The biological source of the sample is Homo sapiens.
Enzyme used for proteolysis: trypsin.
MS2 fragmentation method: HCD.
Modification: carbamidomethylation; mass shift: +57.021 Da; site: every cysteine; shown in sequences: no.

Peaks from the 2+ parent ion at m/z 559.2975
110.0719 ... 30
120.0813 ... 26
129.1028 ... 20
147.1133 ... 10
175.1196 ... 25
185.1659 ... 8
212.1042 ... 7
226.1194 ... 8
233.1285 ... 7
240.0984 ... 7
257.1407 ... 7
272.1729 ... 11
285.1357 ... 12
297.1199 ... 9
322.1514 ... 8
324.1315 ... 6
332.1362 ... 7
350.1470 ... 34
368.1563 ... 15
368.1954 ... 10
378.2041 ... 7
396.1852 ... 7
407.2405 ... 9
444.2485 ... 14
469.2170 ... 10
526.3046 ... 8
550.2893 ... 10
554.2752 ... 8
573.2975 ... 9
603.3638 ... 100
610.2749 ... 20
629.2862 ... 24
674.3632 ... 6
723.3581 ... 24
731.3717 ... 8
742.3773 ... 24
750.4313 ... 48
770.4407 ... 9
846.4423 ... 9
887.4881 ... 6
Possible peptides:
1) ETHFPFAIR, 0.98
Formula: C53H76N14O13 | Precursor mass error: +7.9 ppm | Share of listed intensity explained: 52% | Cleavages seen: 4 of 8 | Protein: HEAT repeat-containing protein 1 (HEATR1, Q9H583) | Location: 720-728 | Protein's organism: Homo sapiens
Matched peaks: y1 = 175.1196; y5 = 603.3638; y6 = 750.4313; y7 = 887.4881; y7^2 = 444.2485; b3 = 368.1563; b3-18 = 350.1470; precursor-18^2 = 550.2893; int HF-28 = 257.1407; int HF = 285.1357; imm. H = 110.0719; imm. F = 120.0813